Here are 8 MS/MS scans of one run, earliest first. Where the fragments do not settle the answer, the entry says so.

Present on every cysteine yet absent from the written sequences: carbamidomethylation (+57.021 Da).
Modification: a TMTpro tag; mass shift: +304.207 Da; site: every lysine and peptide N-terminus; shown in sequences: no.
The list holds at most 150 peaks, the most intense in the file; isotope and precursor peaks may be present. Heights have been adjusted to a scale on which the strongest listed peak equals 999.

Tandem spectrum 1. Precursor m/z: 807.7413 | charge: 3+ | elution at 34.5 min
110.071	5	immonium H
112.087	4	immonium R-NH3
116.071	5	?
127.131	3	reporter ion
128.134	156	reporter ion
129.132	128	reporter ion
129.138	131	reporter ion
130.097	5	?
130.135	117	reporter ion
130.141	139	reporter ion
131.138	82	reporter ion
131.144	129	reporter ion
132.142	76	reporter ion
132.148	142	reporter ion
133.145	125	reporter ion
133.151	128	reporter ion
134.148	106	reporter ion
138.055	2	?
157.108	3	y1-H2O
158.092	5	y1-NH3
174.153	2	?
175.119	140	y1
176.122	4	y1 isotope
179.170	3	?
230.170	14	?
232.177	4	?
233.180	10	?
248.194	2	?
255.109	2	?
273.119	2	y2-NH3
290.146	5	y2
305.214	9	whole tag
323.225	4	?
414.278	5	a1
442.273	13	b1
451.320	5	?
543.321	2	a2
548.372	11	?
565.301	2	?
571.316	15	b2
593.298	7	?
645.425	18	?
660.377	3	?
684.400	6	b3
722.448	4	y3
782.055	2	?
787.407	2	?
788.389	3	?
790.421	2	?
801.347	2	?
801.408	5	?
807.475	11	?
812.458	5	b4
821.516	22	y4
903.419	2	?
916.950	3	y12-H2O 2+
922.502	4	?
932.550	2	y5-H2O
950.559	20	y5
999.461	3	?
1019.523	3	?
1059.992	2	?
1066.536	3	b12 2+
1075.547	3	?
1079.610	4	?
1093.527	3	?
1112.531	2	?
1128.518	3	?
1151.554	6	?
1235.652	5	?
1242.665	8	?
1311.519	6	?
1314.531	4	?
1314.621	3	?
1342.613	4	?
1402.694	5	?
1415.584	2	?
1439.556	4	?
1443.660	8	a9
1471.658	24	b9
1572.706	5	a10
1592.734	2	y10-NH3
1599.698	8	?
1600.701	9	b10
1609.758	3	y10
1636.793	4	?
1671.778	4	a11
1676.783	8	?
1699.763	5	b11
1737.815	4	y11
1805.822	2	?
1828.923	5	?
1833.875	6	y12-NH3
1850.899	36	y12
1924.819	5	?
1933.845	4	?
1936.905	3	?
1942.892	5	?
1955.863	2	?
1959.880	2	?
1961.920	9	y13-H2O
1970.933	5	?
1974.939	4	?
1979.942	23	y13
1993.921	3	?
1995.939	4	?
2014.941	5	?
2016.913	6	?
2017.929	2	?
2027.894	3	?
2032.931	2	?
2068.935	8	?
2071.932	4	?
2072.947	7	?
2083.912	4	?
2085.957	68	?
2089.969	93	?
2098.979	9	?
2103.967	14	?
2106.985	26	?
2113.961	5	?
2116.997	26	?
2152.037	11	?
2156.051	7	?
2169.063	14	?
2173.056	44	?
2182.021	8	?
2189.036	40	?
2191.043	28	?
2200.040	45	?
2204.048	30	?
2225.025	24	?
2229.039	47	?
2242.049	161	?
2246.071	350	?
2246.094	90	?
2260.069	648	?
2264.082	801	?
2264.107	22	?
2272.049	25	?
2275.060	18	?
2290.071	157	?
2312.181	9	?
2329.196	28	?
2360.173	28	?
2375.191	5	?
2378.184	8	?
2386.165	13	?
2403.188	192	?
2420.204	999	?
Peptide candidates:
1) HELQANCYEEVKDR plus a sodium ion in place of a proton (+21.982 Da), site not determined [low]

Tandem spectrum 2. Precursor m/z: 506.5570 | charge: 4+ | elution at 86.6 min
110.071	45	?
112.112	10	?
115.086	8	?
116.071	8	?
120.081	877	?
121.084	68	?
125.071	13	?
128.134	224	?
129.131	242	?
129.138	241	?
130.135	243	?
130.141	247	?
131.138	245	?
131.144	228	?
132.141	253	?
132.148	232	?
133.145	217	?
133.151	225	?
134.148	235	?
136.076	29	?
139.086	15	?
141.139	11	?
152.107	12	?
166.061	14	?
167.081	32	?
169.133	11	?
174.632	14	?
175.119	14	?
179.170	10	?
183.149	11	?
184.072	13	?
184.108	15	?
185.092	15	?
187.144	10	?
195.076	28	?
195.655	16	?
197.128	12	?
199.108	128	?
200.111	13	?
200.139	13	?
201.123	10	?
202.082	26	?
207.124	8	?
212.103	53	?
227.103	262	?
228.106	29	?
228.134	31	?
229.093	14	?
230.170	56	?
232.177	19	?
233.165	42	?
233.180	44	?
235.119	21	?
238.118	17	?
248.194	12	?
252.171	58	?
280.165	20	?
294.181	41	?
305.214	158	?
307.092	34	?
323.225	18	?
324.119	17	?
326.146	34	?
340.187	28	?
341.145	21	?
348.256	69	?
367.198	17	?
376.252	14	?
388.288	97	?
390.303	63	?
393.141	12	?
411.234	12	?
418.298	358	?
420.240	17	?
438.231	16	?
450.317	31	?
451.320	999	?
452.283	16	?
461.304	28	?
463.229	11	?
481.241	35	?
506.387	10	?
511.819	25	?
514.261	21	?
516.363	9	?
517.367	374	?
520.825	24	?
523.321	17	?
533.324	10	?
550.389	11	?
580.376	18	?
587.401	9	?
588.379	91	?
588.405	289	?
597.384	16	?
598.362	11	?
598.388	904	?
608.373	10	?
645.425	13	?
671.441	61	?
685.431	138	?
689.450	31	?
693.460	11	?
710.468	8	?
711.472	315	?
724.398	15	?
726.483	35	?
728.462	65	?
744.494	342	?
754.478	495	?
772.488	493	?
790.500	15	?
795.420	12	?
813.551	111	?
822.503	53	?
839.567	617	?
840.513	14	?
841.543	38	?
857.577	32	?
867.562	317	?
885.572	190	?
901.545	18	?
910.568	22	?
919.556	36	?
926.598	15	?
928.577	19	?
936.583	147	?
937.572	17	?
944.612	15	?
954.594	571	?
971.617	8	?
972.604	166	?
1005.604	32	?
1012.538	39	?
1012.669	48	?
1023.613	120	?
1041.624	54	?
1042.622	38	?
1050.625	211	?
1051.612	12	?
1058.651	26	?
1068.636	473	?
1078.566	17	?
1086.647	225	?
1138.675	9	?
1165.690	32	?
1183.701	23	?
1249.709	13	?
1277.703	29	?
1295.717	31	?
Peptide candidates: none found

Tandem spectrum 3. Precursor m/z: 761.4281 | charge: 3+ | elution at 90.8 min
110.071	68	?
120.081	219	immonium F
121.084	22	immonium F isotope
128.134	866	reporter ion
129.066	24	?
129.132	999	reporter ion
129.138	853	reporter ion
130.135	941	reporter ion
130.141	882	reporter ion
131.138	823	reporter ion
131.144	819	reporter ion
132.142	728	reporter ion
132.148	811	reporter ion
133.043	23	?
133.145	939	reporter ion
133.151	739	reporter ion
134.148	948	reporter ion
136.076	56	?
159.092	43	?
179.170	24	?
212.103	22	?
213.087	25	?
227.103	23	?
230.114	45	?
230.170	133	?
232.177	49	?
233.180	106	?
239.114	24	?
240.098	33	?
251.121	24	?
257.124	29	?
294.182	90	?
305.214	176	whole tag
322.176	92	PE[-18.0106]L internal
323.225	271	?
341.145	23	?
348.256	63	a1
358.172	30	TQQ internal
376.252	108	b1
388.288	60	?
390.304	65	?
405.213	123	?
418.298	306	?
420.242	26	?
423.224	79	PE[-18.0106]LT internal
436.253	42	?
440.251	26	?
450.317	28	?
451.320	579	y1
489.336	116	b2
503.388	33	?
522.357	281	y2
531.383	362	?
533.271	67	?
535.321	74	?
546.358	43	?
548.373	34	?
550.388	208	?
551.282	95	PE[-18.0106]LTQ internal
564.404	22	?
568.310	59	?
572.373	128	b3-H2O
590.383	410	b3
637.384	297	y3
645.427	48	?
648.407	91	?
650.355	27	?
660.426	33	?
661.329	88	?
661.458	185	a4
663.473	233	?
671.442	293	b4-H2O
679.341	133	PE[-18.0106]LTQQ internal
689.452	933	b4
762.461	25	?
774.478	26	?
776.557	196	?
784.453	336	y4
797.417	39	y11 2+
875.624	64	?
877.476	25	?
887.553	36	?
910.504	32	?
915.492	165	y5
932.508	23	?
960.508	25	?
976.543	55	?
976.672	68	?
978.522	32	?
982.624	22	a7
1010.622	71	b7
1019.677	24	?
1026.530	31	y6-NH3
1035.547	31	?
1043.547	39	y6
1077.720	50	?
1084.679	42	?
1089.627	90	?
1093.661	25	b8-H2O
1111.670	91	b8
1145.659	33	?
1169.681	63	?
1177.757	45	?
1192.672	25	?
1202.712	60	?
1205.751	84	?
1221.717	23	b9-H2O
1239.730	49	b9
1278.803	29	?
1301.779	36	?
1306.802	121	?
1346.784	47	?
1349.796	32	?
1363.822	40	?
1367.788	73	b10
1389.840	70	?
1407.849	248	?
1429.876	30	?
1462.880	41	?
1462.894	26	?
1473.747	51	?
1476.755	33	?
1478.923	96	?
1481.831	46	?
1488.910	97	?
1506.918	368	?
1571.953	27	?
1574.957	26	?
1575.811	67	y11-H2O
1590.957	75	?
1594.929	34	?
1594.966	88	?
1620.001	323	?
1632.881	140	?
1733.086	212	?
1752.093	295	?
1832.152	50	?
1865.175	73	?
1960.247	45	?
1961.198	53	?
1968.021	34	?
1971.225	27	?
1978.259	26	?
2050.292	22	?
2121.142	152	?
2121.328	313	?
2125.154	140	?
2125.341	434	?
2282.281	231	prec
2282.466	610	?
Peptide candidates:
1) ALTVPE[-18.0106]LTQQMFDAK [moderate]
2) ALTVPELT[-18.0106]QQMFDAK [very low]
The fragments leave the site open.

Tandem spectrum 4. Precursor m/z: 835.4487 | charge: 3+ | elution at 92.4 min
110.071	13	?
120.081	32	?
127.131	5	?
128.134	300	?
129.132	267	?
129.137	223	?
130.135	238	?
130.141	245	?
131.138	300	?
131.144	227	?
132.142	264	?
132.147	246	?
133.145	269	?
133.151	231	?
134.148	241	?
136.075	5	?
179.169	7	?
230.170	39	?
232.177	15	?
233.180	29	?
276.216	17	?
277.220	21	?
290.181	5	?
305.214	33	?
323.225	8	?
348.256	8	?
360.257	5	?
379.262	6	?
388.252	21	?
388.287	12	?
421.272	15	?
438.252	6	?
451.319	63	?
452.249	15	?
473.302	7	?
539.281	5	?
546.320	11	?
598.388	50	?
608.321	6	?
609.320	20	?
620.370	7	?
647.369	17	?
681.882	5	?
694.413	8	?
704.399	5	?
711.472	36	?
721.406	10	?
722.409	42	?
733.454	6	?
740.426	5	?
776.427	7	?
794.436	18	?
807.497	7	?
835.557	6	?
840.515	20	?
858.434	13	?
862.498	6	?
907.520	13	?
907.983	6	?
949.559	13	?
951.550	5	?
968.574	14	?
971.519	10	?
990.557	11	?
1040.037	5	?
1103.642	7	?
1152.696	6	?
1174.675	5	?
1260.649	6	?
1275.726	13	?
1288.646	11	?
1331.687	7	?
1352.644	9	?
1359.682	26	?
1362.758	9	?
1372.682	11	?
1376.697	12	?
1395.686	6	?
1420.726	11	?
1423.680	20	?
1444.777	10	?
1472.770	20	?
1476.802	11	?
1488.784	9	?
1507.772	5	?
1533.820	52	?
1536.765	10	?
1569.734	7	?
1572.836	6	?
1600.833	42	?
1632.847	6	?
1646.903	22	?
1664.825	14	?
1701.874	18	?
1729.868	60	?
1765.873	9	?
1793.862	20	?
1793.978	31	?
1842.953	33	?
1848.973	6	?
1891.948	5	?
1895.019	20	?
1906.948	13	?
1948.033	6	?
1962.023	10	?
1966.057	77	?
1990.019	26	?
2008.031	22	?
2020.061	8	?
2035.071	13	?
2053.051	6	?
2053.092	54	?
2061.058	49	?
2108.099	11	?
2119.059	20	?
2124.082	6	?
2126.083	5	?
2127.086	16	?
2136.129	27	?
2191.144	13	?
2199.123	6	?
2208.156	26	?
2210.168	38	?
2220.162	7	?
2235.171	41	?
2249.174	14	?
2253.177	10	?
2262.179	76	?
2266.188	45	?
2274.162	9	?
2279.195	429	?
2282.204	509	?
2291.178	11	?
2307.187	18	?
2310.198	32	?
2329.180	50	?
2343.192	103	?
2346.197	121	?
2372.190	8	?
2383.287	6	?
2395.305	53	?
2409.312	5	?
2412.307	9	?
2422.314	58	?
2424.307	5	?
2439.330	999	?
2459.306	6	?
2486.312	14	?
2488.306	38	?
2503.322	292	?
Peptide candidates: no confident match

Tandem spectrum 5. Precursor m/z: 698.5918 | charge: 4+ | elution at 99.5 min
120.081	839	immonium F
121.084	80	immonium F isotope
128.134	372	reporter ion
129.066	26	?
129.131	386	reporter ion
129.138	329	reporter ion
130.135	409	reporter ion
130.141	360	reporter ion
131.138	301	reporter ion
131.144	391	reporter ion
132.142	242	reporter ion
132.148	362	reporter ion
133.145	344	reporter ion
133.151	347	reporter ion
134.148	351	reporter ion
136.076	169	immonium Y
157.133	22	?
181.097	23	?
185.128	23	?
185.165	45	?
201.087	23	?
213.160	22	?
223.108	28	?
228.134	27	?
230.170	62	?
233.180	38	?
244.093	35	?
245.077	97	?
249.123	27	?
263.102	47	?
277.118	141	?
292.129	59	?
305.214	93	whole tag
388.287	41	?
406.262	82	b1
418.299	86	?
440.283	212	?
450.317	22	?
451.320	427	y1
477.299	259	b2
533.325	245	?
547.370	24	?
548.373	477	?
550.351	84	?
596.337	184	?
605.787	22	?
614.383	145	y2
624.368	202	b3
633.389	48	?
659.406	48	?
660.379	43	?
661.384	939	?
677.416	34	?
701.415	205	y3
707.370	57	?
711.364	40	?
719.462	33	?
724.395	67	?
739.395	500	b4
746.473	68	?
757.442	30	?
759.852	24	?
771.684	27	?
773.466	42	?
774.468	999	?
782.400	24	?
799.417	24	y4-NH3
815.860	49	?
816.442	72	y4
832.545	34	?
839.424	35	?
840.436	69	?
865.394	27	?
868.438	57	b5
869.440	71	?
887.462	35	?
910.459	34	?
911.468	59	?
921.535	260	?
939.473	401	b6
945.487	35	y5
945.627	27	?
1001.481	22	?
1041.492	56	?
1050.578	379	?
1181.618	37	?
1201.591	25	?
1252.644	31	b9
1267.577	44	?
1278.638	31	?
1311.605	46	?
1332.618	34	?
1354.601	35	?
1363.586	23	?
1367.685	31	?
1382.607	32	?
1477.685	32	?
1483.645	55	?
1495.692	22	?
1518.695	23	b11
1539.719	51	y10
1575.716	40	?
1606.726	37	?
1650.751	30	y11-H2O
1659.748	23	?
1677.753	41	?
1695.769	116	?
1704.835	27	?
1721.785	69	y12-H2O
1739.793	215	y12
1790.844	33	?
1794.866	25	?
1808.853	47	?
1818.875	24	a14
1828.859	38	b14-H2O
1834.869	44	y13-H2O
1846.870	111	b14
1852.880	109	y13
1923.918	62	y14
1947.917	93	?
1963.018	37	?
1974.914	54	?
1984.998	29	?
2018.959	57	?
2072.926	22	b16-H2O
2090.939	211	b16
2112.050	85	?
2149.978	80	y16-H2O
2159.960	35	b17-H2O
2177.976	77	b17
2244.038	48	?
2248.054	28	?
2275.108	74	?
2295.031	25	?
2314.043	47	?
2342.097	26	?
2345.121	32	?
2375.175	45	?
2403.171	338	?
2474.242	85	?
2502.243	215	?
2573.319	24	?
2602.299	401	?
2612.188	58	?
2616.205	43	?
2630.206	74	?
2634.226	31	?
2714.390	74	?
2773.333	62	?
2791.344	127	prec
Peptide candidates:
1) TAFDEAIAELDTLNEDSYK with a calcium ion in place of two protons (+37.947 Da) (unlocalised) [high]
From protein: 14-3-3 protein theta (Ywhaq, P68255)

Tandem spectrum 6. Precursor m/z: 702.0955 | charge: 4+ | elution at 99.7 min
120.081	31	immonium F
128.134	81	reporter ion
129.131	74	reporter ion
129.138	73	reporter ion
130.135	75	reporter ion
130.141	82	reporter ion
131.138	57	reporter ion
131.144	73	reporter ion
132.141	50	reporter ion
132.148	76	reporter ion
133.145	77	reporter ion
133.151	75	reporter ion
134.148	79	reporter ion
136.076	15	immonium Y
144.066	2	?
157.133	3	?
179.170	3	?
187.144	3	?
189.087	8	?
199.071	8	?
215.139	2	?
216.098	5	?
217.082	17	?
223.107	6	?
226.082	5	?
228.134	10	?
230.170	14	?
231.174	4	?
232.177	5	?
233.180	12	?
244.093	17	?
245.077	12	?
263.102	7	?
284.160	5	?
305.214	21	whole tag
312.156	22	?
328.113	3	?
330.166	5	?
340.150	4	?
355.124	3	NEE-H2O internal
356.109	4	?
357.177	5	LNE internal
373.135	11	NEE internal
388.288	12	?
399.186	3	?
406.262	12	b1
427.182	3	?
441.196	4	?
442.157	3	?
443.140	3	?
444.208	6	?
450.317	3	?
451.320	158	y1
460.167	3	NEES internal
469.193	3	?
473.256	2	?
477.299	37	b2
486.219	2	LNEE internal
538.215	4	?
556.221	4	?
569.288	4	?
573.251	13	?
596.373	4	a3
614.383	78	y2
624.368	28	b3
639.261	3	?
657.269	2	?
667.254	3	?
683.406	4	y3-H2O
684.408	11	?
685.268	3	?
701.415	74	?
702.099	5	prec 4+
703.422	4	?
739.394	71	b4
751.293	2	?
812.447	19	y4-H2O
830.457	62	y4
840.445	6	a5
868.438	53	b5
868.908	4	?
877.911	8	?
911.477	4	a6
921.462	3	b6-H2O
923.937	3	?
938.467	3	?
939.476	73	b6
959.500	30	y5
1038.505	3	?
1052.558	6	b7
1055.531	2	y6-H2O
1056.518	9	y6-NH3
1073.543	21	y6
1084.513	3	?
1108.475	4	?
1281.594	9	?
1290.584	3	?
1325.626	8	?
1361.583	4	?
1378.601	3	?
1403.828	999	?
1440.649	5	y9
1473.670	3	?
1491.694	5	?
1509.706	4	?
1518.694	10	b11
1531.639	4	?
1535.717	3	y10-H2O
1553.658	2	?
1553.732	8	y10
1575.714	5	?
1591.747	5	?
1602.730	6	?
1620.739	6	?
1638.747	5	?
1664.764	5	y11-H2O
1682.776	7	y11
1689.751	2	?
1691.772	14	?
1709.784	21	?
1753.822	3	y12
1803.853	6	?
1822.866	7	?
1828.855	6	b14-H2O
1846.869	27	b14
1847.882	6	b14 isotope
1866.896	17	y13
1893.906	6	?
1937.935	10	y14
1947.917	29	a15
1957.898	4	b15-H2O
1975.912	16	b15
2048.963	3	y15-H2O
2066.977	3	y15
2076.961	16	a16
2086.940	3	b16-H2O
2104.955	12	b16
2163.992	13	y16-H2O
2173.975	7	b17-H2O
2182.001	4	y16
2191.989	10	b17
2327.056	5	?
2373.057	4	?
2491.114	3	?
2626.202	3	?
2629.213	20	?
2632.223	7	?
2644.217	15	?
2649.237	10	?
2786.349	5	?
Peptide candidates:
1) TAFDEAIAELDTLNEESYK and a calcium ion in place of two protons (+37.947 Da), position not fixed by the fragments [high]
From protein: 14-3-3 protein beta/alpha (Ywhab, P35213)

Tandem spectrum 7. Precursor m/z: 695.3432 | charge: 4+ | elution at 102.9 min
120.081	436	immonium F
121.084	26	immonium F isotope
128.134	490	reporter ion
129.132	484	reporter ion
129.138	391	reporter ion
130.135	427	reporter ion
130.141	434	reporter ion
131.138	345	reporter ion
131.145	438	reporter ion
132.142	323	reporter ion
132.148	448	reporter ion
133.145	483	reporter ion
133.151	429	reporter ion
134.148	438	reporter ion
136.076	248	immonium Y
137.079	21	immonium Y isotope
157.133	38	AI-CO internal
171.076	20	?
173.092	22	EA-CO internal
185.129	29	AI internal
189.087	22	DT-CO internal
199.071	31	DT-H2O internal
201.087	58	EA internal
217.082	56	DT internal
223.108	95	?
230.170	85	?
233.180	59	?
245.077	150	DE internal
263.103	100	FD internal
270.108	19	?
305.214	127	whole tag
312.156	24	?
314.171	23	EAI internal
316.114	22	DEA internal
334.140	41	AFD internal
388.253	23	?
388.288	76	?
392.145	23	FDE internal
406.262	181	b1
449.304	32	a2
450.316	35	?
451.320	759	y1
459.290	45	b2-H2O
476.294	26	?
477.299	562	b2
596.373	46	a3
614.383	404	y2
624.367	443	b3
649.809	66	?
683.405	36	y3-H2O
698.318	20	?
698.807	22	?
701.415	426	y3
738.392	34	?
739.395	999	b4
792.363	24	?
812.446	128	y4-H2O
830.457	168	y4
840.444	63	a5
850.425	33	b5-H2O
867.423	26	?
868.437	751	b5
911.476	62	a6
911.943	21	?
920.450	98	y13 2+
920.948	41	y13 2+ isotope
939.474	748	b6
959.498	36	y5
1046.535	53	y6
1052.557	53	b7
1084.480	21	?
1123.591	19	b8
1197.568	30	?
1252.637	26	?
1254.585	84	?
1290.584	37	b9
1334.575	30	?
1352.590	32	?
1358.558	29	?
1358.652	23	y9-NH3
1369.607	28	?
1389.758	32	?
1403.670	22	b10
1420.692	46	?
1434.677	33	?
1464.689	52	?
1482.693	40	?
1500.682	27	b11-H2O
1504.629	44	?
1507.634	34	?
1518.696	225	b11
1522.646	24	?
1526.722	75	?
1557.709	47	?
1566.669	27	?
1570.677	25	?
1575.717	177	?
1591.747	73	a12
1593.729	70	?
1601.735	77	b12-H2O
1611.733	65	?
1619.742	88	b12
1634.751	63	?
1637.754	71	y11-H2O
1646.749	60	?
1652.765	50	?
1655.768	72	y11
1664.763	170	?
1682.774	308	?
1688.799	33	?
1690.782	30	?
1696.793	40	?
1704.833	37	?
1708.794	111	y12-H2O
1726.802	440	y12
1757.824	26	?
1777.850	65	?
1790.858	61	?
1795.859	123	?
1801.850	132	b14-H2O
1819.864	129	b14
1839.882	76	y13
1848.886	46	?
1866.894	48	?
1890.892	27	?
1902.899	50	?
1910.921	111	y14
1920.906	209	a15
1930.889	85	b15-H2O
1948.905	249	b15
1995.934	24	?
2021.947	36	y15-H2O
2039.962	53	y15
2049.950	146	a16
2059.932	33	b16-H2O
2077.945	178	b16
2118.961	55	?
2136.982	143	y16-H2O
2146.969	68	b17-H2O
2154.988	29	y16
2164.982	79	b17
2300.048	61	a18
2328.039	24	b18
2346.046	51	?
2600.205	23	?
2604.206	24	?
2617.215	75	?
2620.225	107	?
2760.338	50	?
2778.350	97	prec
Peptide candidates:
1) TAFDEAIAELDTLSEESYK plus a calcium ion in place of two protons (+37.947 Da), site not determined [high]
From protein: 14-3-3 protein zeta/delta (Ywhaz, P63102)

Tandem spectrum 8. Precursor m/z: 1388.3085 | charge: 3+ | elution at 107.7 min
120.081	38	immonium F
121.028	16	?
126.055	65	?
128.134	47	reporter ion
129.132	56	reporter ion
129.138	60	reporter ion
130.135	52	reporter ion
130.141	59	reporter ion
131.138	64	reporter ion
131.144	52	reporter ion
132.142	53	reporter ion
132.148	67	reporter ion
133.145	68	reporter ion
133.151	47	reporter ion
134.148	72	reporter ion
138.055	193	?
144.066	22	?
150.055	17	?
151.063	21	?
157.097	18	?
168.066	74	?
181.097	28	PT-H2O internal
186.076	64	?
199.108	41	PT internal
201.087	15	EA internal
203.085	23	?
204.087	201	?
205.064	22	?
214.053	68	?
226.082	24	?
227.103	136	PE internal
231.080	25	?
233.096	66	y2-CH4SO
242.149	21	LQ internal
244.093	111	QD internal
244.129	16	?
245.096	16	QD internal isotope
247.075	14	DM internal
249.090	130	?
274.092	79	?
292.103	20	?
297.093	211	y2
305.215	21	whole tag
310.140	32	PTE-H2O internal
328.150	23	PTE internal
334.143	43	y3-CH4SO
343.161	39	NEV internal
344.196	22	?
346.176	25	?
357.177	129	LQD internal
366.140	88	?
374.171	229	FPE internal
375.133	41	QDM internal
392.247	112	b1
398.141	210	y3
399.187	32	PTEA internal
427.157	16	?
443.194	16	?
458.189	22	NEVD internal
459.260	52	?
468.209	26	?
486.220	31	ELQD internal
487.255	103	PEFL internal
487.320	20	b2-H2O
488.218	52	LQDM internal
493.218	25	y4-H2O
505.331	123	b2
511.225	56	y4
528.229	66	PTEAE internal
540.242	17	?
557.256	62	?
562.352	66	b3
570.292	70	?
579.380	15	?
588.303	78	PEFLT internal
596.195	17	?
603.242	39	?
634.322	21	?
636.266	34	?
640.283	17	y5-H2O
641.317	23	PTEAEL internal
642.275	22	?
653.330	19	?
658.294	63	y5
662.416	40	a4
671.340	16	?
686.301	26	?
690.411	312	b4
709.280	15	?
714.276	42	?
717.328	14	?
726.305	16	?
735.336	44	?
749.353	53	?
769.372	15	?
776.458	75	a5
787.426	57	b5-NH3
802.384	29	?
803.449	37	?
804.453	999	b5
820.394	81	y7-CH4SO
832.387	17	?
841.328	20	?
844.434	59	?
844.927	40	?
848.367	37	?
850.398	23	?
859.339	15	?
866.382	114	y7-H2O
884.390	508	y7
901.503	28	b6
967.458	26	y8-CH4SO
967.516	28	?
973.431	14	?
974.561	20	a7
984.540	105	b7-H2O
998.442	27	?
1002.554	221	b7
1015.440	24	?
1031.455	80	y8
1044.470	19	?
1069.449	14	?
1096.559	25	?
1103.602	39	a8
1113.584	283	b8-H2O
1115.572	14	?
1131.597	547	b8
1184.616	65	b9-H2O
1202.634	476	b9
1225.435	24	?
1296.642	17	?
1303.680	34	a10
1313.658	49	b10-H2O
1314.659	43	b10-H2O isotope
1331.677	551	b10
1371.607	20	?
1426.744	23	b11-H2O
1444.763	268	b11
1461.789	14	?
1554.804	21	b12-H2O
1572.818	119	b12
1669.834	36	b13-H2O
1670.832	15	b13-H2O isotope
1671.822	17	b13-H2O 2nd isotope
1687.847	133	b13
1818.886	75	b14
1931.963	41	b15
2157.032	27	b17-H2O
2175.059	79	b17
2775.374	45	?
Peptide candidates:
1) SLGQNPTEAELQDMINEVDADGNGTIDFPEFLTMM[+15.9949] [moderate]
2) SLGQNPTEAELQDMINEVDADGNGTIDFPEFLTM[+15.9949]M [very low]
The fragments leave the site open.

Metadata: The sample was prepared from Rattus norvegicus. Sample details: material: hippocampus; time: aged (70 weeks old at start); tmt mix: ethanol gavage and water gavage rats; fraction: 16. Cleavage enzyme: trypsin. Recorded on Q Exactive HF.